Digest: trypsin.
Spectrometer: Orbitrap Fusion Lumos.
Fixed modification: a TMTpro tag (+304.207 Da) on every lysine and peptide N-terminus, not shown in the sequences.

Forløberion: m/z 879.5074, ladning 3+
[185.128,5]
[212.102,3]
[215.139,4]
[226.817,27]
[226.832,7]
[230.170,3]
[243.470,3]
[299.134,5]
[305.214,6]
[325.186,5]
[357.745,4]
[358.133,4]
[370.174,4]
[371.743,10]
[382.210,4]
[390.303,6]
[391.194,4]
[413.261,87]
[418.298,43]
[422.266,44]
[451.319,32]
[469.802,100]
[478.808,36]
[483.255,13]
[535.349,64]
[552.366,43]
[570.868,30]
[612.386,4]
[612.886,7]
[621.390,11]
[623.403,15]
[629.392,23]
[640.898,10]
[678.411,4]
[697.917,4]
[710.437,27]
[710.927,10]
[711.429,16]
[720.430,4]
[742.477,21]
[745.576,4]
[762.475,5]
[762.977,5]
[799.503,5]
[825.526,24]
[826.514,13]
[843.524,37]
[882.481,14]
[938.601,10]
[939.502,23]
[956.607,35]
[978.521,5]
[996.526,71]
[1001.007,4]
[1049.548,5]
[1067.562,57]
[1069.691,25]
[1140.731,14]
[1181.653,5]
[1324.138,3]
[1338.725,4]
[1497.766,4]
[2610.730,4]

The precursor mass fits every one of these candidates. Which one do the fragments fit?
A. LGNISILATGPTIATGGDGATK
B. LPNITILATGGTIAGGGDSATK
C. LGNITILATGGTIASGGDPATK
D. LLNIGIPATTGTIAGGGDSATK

B

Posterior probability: 0.99
Fragment matches: 451.32 is y1; 552.37 is y2; 623.40 is y3; 710.44 is y4; 882.48 is y6; 939.50 is y7; 996.53 is y8; 1067.56 is y9; 1338.73 is y12; 418.30 is b1; 629.39 is b3; 742.48 is b4; 843.52 is b5; 956.61 is b6; 1069.69 is b7; 1140.73 is b8; 978.52 is y8-H2O; 1049.55 is y9-H2O; 938.60 is b6-H2O; 390.30 is a1; 185.13 is internal-LA; 212.10 is internal-PN; 215.14 is internal-IT; 325.19 is internal-PNI; 305.21 is cleaved tag